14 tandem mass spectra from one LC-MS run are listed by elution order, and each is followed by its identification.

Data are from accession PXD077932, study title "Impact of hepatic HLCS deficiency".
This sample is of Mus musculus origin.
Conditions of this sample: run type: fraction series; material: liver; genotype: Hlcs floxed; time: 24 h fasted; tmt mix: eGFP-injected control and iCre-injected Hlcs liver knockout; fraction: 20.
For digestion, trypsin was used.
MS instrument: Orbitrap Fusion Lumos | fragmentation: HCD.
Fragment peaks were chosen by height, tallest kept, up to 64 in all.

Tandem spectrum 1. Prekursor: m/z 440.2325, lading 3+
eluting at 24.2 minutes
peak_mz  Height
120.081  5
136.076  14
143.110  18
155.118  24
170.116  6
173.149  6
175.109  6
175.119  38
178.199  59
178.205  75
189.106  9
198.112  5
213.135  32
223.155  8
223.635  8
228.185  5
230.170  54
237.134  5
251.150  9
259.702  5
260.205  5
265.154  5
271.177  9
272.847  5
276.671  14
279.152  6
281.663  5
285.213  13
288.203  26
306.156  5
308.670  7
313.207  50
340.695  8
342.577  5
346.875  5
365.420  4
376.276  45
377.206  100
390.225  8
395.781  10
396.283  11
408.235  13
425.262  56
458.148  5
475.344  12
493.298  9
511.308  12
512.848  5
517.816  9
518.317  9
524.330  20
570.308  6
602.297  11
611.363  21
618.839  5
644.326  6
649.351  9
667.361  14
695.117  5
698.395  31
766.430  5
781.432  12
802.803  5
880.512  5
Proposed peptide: [+229.1629]-M[+15.9949]PM[+15.9949]SSVHLR
Assignment confidence: firm
Precursor mass error: +1.6 ppm; Bond coverage: 7 of 8
Explained peaks: 175.12 [y1]; 213.14 [y3²⁺]; 230.17 [tag ion]; 271.18 [y2-NH3]; 288.20 [y2]; 340.70 [y6-H2O²⁺]; 377.21 [b1]; 408.24 [y3-NH3]; 425.26 [y3]; 524.33 [y4]; 611.36 [y5]; 644.33 [b4-CH4SO]; 698.40 [y6]; 781.43 [y7-CH4SO]

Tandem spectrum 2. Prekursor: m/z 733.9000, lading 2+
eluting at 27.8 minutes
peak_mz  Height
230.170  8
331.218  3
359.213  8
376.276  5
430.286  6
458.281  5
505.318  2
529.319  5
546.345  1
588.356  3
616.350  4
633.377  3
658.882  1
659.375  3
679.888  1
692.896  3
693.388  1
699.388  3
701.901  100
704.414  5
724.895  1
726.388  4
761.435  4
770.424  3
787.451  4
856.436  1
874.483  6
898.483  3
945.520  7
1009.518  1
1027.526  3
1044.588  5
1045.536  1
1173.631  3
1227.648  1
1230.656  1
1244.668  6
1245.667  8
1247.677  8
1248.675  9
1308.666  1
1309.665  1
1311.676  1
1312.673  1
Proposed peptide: [+229.1629]-EVASM[+15.9949]AQEK[+229.1629]
Assignment confidence: firm
Precursor mass error: +0.2 ppm; Bond coverage: 8 of 8
Explained peaks: 230.17 [tag ion]; 331.22 [a1]; 359.21 [b1]; 376.28 [y1]; 430.29 [a2]; 458.28 [b2]; 505.32 [y2]; 529.32 [b3]; 588.36 [a4]; 616.35 [b4]; 633.38 [y3]; 699.39 [b5-CH4SO]; 701.90 [precursor-CH4SO²⁺]; 704.41 [y4]; 724.90 [precursor-H2O²⁺]; 770.42 [b6-CH4SO]; 787.45 [y5-CH4SO]; 874.48 [y6-CH4SO]; 898.48 [b7-CH4SO]; 945.52 [y7-CH4SO]; 1009.52 [y7]; 1027.53 [b8-CH4SO]; 1044.59 [y8-CH4SO]

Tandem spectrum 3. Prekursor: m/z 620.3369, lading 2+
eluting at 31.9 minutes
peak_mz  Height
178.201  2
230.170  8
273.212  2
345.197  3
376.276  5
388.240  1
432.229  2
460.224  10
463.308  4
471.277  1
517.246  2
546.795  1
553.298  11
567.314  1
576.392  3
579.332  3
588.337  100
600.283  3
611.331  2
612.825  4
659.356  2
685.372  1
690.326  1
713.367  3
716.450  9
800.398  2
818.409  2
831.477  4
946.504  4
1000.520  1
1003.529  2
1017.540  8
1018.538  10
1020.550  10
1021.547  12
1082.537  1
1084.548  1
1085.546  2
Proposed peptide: [+229.1629]-DDGM[+15.9949]LSK[+229.1629]
Assignment confidence: good
Precursor mass error: +0.8 ppm; Bond coverage: 6 of 6
Explained peaks: 230.17 [tag ion]; 345.20 [b1]; 376.28 [y1]; 432.23 [a2]; 460.22 [b2]; 463.31 [y2]; 517.25 [b3]; 576.39 [y3]; 588.34 [precursor-CH4SO²⁺]; 600.28 [b4-CH4SO]; 611.33 [precursor-H2O²⁺]; 713.37 [b5-CH4SO]; 716.45 [y5-CH4SO]; 800.40 [b6-CH4SO]; 831.48 [y6-CH4SO]

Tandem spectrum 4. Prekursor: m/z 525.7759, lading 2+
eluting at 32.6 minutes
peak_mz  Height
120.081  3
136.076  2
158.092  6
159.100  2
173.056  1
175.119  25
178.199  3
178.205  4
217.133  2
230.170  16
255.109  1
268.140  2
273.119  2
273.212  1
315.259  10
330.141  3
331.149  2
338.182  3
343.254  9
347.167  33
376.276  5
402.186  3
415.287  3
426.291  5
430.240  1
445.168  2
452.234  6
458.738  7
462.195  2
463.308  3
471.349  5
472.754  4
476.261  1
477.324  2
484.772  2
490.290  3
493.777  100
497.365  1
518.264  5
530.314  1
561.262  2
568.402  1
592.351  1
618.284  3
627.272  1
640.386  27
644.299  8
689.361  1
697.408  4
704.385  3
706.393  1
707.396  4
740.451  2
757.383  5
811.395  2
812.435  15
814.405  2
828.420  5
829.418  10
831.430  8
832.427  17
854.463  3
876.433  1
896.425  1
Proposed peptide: [+229.1629]-LM[+15.9949]VDGDR
Assignment confidence: firm
Precursor mass error: -0.6 ppm; Bond coverage: 5 of 6
Explained peaks: 158.09 [y1-NH3]; 175.12 [y1]; 230.17 [tag ion]; 273.12 [y2-NH3]; 315.26 [a1]; 330.14 [y3-NH3]; 343.25 [b1]; 347.17 [y3]; 426.29 [b2-CH4SO]; 445.17 [y4-NH3]; 462.20 [y4]; 490.29 [b2]; 493.78 [precursor-CH4SO²⁺]; 561.26 [y5]; 640.39 [b4-CH4SO]; 644.30 [y6-CH4SO]; 697.41 [b5-CH4SO]; 704.39 [b4]; 812.44 [b6-CH4SO]; 876.43 [b6]

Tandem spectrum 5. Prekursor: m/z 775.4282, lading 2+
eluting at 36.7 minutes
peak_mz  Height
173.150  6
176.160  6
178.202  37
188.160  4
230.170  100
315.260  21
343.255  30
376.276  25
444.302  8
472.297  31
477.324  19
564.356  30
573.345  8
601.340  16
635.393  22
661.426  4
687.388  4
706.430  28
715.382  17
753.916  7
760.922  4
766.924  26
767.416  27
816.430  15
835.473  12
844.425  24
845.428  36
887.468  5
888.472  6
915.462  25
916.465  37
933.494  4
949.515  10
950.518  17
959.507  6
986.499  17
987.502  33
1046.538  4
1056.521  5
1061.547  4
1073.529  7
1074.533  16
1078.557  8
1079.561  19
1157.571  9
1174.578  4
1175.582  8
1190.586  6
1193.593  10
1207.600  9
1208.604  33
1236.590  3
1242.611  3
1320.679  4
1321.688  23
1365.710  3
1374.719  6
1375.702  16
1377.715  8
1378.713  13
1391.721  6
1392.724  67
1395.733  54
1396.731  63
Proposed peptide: [+229.1629]-LEENEAASTK[+229.1629]
Assignment confidence: firm
Precursor mass error: +1.1 ppm; Bond coverage: 9 of 9
Explained peaks: 230.17 [tag ion]; 315.26 [a1]; 343.26 [b1]; 376.28 [y1]; 444.30 [a2]; 472.30 [b2]; 477.32 [y2]; 564.36 [y3]; 573.35 [a3]; 601.34 [b3]; 635.39 [y4]; 687.39 [a4]; 706.43 [y5]; 715.38 [b4]; 816.43 [a5]; 835.47 [y6]; 844.43 [b5]; 887.47 [a6]; 888.47 [a6+i]; 915.46 [b6]; 949.52 [y7]; 986.50 [b7]; 1073.53 [b8]; 1078.56 [y8]; 1174.58 [b9]; 1207.60 [y9]

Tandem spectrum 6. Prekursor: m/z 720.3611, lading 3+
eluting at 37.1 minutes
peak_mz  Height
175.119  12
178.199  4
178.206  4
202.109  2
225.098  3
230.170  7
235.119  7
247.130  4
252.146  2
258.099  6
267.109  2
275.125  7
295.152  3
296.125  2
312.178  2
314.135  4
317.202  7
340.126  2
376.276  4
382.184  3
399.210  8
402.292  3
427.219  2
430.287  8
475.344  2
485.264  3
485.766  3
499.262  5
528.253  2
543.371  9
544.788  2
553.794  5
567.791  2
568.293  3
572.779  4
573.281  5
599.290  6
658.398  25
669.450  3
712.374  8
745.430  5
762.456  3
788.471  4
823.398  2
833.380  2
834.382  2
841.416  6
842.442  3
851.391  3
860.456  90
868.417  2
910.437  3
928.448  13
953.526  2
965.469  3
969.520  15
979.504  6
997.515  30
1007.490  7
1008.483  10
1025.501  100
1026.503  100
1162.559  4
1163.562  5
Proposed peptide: [+229.1629]-SLLDSDHHPSEIAESHR
Assignment confidence: firm
Precursor mass error: +0.4 ppm; Bond coverage: 16 of 16
Explained peaks: 175.12 [y1]; 225.10 [int(SH)]; 230.17 [tag ion]; 235.12 [int(HP)]; 247.13 [int(HH-CO)]; 275.13 [int(HH)]; 295.15 [y2-NH3]; 296.13 [int(PSE-H2O)]; 312.18 [y2]; 314.14 [int(PSE)]; 317.20 [b1]; 340.13 [int(SDH)]; 382.18 [y3-NH3]; 399.21 [y3]; 402.29 [a2]; 427.22 [int(PSEI)]; 430.29 [b2]; 499.26 [b7²⁺]; 528.25 [y4]; 543.37 [b3]; 567.79 [b8²⁺]; 568.29 [b8²⁺+i]; 572.78 [y10-H2O²⁺]; 573.28 [y10-H2O²⁺+i]; 599.29 [y5]; 658.40 [b4]; 712.37 [y6]; 745.43 [b5]; 841.42 [y7]; 842.44 [b6-H2O]; 860.46 [b6]; 910.44 [y8-H2O]; 928.45 [y8]; 969.52 [a7]; 979.50 [b7-H2O]; 997.52 [b7]; 1007.49 [y9-H2O]; 1008.48 [y9-NH3]; 1025.50 [y9]; 1026.50 [y9+i]; 1162.56 [y10]; 1163.56 [y10+i]

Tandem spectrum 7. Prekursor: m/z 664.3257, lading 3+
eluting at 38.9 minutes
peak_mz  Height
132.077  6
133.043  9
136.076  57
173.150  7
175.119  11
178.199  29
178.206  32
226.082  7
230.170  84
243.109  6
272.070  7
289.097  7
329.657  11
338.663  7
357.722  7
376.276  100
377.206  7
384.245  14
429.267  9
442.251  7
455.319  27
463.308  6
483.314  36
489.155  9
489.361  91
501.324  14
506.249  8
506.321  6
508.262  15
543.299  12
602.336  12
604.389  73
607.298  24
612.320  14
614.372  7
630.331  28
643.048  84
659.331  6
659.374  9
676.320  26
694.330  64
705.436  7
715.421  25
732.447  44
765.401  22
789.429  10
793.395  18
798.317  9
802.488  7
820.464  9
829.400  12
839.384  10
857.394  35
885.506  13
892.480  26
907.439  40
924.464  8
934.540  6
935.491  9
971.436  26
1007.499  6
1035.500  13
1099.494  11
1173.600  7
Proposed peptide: [+229.1629]-M[+15.9949]ETSYNQC[+57.0215]QDLK[+229.1629]
Assignment confidence: firm
Precursor mass error: +0.6 ppm; Bond coverage: 11 of 11
Explained peaks: 133.04 [C(cam) immonium]; 136.08 [Y immonium]; 230.17 [tag ion]; 243.11 [int(NQ)]; 289.10 [int(QC[+57.0215])]; 357.72 [y4-H2O²⁺]; 376.28 [y1]; 377.21 [b1]; 442.25 [b2-CH4SO]; 489.36 [y2]; 506.25 [b2]; 543.30 [b3-CH4SO]; 604.39 [y3]; 607.30 [b3]; 630.33 [b4-CH4SO]; 676.32 [b4-H2O]; 694.33 [b4]; 715.42 [y4-NH3]; 732.45 [y4]; 793.40 [b5-CH4SO]; 829.40 [a5]; 839.38 [b5-H2O]; 857.39 [b5]; 892.48 [y5]; 907.44 [b6-CH4SO]; 971.44 [b6]; 1035.50 [b7-CH4SO]; 1099.49 [b7]

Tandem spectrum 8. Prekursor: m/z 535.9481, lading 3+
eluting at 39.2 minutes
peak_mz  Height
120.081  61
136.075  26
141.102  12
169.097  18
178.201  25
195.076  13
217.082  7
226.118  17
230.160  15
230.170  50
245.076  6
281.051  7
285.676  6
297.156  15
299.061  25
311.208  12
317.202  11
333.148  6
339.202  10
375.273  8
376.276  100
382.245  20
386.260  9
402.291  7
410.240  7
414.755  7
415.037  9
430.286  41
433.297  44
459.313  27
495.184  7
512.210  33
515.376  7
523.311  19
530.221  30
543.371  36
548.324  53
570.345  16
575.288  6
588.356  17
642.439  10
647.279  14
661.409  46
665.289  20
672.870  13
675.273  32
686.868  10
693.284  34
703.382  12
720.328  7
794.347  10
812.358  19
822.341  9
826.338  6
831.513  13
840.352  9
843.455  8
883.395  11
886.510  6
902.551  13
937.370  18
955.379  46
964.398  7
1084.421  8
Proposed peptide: [+229.1629]-SIIVEDNRSEQS
Assignment confidence: good
Precursor mass error: +1.0 ppm; Bond coverage: 6 of 11
Explained peaks: 217.08 [y2-NH3]; 230.17 [tag ion]; 317.20 [b1]; 402.29 [a2]; 430.29 [b2]; 515.38 [a3]; 543.37 [b3]; 642.44 [b4]; 686.87 [b10²⁺]; 720.33 [y6]; 886.51 [b6]; 964.40 [y8]

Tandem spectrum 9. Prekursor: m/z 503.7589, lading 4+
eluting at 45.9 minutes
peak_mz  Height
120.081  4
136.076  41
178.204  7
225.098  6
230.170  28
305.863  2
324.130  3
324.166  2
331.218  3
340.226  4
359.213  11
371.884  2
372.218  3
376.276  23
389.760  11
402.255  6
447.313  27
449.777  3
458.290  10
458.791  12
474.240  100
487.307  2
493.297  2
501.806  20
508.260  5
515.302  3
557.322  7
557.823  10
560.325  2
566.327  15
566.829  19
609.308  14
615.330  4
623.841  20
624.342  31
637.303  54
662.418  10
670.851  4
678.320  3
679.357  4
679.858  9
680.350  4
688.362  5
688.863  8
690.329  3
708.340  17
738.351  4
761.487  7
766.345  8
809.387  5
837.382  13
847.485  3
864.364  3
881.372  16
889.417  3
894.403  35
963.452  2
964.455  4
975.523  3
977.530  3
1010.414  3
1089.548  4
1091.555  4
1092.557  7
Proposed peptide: [+229.1629]-EDYEDESHVFRK[+229.1629]
Assignment confidence: firm
Precursor mass error: +0.6 ppm; Bond coverage: 10 of 11
Explained peaks: 120.08 [F immonium]; 136.08 [Y immonium]; 225.10 [int(SH)]; 230.17 [tag ion]; 305.86 [y5³⁺]; 324.17 [int(SHV)]; 331.22 [a1]; 340.23 [y3²⁺]; 359.21 [b1]; 376.28 [y1]; 389.76 [y4²⁺]; 449.78 [y5-NH3²⁺]; 458.29 [y5²⁺]; 458.79 [y5²⁺+i]; 474.24 [b2]; 493.30 [y6-NH3²⁺]; 501.81 [y6²⁺]; 557.32 [y7-H2O²⁺]; 557.82 [y7-H2O²⁺+i]; 566.33 [y7²⁺]; 566.83 [y7²⁺+i]; 609.31 [a3]; 615.33 [y8-NH3²⁺]; 623.84 [y8²⁺]; 624.34 [y8²⁺+i]; 637.30 [b3]; 662.42 [y3-NH3]; 679.36 [y9-H2O²⁺]; 688.36 [y9²⁺]; 738.35 [a4]; 761.49 [y4-NH3]; 766.35 [b4]; 881.37 [b5]; 1010.41 [b6]

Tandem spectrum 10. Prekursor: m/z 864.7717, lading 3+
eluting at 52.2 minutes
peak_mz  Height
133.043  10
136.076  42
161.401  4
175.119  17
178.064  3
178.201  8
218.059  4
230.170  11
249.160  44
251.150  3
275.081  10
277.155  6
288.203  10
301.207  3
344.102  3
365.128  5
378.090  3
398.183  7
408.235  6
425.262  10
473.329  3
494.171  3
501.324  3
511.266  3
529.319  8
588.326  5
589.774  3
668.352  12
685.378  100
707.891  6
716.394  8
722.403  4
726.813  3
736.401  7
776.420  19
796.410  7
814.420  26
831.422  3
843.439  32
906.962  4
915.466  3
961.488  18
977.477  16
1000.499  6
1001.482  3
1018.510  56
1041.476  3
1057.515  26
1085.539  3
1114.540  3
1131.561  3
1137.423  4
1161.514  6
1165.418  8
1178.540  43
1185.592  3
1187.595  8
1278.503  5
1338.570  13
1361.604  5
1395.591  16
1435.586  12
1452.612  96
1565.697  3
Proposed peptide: [+229.1629]-ALDM[+15.9949]SYDHK[+229.1629]PEDEVELAR
Assignment confidence: firm
Precursor mass error: -0.4 ppm; Bond coverage: 9 of 17
Explained peaks: 136.08 [Y immonium]; 175.12 [y1]; 230.17 [tag ion]; 301.21 [b1]; 501.32 [a3]; 529.32 [b3]; 589.77 [b8²⁺]; 707.89 [y10²⁺]; 716.39 [y6]; 776.42 [y11²⁺]; 831.42 [y7]; 843.44 [precursor-CH4SO³⁺]; 915.47 [y13²⁺]; 977.48 [b7-CH4SO]; 1041.48 [b7]; 1057.52 [y9]; 1114.54 [b8-CH4SO]; 1178.54 [b8]

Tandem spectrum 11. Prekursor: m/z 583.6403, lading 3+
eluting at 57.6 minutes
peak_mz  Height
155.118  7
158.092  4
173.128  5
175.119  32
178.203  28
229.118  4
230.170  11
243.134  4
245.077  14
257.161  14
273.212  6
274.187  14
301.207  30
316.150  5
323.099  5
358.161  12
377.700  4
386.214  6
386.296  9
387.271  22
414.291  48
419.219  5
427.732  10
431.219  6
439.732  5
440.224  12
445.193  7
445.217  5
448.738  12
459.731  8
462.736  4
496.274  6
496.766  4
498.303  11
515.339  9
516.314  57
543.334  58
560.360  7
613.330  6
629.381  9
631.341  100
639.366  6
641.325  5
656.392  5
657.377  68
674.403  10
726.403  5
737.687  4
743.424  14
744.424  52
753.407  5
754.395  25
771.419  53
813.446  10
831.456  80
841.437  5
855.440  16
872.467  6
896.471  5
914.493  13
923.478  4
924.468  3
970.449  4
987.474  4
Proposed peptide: [+229.1629]-ALENNM[+15.9949]SLDEIVR
Assignment confidence: firm
Precursor mass error: +0.8 ppm; Bond coverage: 12 of 12
Explained peaks: 158.09 [y1-NH3]; 175.12 [y1]; 229.12 [int(LD)]; 230.17 [tag ion]; 243.13 [int(LE)]; 245.08 [int(DE)]; 257.16 [y2-NH3]; 273.21 [a1]; 274.19 [y2]; 301.21 [b1]; 316.15 [int(SLD)]; 358.16 [int(LDE)]; 386.30 [a2]; 387.27 [y3]; 414.29 [b2]; 445.19 [int(SLDE)]; 498.30 [y4-H2O]; 515.34 [a3]; 516.31 [y4]; 543.33 [b3]; 613.33 [y5-H2O]; 629.38 [a4]; 631.34 [y5]; 639.37 [b4-H2O]; 657.38 [b4]; 743.42 [a5]; 744.42 [y6]; 753.41 [b5-H2O]; 754.40 [b5-NH3]; 771.42 [b5]; 813.45 [y7-H2O]; 831.46 [y7]; 914.49 [y8-CH4SO]; 987.47 [b7-H2O]

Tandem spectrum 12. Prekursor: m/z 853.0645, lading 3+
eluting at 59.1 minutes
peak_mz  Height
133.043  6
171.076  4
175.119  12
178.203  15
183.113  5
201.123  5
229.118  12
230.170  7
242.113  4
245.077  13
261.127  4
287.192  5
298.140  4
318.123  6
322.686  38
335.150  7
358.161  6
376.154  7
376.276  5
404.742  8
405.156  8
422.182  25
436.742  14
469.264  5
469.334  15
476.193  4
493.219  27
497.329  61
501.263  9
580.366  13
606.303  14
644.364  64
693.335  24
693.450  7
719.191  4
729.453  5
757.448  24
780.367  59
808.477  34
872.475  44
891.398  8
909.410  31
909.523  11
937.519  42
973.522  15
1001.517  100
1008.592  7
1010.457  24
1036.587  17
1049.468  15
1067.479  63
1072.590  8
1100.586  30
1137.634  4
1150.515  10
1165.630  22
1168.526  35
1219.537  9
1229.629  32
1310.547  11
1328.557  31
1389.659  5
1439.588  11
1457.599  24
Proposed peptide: [+229.1629]-GPIM[+15.9949]LDEVEC[+57.0215]TGTESSLASC[+57.0215]R
Assignment confidence: firm
Precursor mass error: +0.3 ppm; Bond coverage: 19 of 20
Explained peaks: 133.04 [C(cam) immonium]; 175.12 [y1]; 183.11 [int(SL-H2O)]; 201.12 [int(SL)]; 229.12 [int(LD)]; 230.17 [tag ion]; 245.08 [int(DE)]; 261.13 [int(IM[+15.9949])]; 287.19 [b1]; 318.12 [y2-NH3]; 335.15 [y2]; 358.16 [int(LDE)]; 376.15 [int(M[+15.9949]LD)]; 405.16 [y3-NH3]; 422.18 [y3]; 469.33 [a3]; 476.19 [y4-NH3]; 493.22 [y4]; 497.33 [b3]; 580.37 [b4-CH4SO]; 606.30 [y5]; 644.36 [b4]; 693.34 [y6]; 693.45 [b5-CH4SO]; 729.45 [a5]; 757.45 [b5]; 780.37 [y7]; 808.48 [b6-CH4SO]; 872.48 [b6]; 891.40 [y8-H2O]; 909.41 [y8]; 937.52 [b7-CH4SO]; 973.52 [a7]; 1001.52 [b7]; 1010.46 [y9]; 1036.59 [b8-CH4SO]; 1049.47 [y10-H2O]; 1067.48 [y10]; 1072.59 [a8]; 1100.59 [b8]; 1150.52 [y11-H2O]; 1165.63 [b9-CH4SO]; 1168.53 [y11]; 1229.63 [b9]; 1310.55 [y12-H2O]; 1328.56 [y12]; 1389.66 [b10]; 1439.59 [y13-H2O]; 1457.60 [y13]

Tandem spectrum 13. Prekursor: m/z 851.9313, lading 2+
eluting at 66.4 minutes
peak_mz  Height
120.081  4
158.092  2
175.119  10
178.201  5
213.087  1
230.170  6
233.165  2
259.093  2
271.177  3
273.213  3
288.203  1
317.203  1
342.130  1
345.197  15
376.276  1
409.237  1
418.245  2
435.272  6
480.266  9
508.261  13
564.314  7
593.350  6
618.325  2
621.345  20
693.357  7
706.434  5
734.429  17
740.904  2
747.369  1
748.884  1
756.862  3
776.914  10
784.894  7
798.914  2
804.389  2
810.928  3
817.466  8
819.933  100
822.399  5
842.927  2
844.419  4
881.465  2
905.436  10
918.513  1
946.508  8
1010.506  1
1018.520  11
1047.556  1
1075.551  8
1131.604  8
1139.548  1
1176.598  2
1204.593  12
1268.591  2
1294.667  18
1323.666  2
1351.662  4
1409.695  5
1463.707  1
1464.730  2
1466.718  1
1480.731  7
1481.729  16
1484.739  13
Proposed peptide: [+229.1629]-DYLLM[+15.9949]EEEFIR
Assignment confidence: firm
Precursor mass error: -0.4 ppm; Bond coverage: 10 of 10
Explained peaks: 120.08 [F immonium]; 158.09 [y1-NH3]; 175.12 [y1]; 230.17 [tag ion]; 271.18 [y2-NH3]; 288.20 [y2]; 317.20 [a1]; 345.20 [b1]; 418.25 [y3-NH3]; 435.27 [y3]; 480.27 [a2]; 508.26 [b2]; 564.31 [y4]; 593.35 [a3]; 621.35 [b3]; 693.36 [y5]; 706.43 [a4]; 734.43 [b4]; 804.39 [y6-H2O]; 817.47 [b5-CH4SO]; 819.93 [precursor-CH4SO²⁺]; 822.40 [y6]; 842.93 [precursor-H2O²⁺]; 881.47 [b5]; 905.44 [y7-CH4SO]; 946.51 [b6-CH4SO]; 1010.51 [b6]; 1018.52 [y8-CH4SO]; 1075.55 [b7-CH4SO]; 1131.60 [y9-CH4SO]; 1139.55 [b7]; 1204.59 [b8-CH4SO]; 1268.59 [b8]; 1294.67 [y10-CH4SO]; 1351.66 [b9-CH4SO]

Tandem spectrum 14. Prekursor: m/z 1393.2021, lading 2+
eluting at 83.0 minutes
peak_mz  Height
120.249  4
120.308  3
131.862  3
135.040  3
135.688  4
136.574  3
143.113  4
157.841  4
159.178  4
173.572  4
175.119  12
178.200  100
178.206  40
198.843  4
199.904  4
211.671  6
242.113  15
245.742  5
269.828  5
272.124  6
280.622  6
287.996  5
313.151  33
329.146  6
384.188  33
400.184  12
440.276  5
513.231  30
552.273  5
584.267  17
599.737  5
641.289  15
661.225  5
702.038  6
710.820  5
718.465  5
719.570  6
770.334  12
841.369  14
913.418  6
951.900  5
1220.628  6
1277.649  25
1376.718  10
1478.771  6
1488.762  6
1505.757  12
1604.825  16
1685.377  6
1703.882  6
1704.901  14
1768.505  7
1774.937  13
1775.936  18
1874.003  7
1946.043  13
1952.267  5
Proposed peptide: [+42.0106]-AAGAAEAGEAAVAVVEVGSAQQFEELLR
Assignment confidence: firm
Precursor mass error: -1.2 ppm; Bond coverage: 17 of 27
Explained peaks: 175.12 [y1]; 242.11 [b3]; 272.12 [int(AAE)]; 313.15 [b4]; 329.15 [int(GAAE)]; 384.19 [b5]; 513.23 [b6]; 584.27 [b7]; 641.29 [b8]; 770.33 [b9]; 841.37 [b10]; 1220.63 [y10]; 1277.65 [y11]; 1376.72 [y12]; 1505.76 [y13]; 1604.83 [y14]; 1703.88 [y15]; 1774.94 [y16]; 1775.94 [y16+i]; 1874.00 [y17]